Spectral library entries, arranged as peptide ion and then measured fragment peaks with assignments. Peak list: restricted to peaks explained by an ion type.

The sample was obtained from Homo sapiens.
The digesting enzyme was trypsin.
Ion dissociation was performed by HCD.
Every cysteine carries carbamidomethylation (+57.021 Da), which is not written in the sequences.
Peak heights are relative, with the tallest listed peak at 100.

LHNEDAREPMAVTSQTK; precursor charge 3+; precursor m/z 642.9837
147.113, 9.8 "y1"
223.156, 19.9 "a2"
230.149, 3.2 "y2-H2O"
248.160, 22.1 "y2"
251.150, 100.0 "b2"
252.110, 3.5 "internal HN"
358.209, 4.0 "y3-H2O"
365.195, 8.5 "b3"
463.252, 11.7 "y4"
496.180, 9.6 "internal HNED"
564.301, 14.6 "y5"
605.291, 66.2 "y16+++"
632.791, 14.4 "b11++"
637.313, 12.5 "parent-NH3+++"
659.845, 49.6 "y12++"
663.370, 4.5 "y6"
682.325, 9.3 "b12++"
717.360, 4.5 "y13++"
734.410, 12.0 "y7"
781.876, 13.4 "y14++"
830.392, 12.0 "y15-NH3++"
838.901, 82.7 "y15++"
847.429, 11.9 "y8-H2O"
962.502, 14.5 "y9"
Confidence: 99%

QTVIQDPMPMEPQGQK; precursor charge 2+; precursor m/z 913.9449
101.071, 16.5 "a1"
129.103, 24.2 "y1-H2O"
130.086, 20.2 "y1-NH3"
147.113, 32.4 "y1"
185.165, 7.9 "internal VI-CO"
201.124, 6.4 "internal TV"
212.104, 31.8 "b2-H2O"
213.088, 5.8 "b2-NH3"
213.160, 5.4 "internal VI"
230.114, 35.7 "b2"
242.150, 16.9 "internal IQ"
244.094, 15.9 "internal QD"
301.187, 6.6 "a3"
311.172, 37.5 "b3-H2O"
329.182, 36.8 "b3"
357.176, 17.1 "internal IQD"
424.259, 5.8 "b4-H2O"
425.240, 16.0 "b4-NH3"
442.266, 12.6 "b4"
552.309, 16.8 "b5-H2O"
557.305, 73.9 "y5"
667.341, 28.4 "b6-H2O"
895.436, 6.3 "b8-H2O"
896.423, 5.4 "b8-NH3"
904.940, 19.8 "parent-H2O++"
905.441, 25.3 "parent-H2O++ 13C"
1142.535, 100.0 "y10"
1257.572, 33.0 "y11"
1385.619, 15.1 "y12"
1498.697, 15.6 "y13"
Confidence: 99%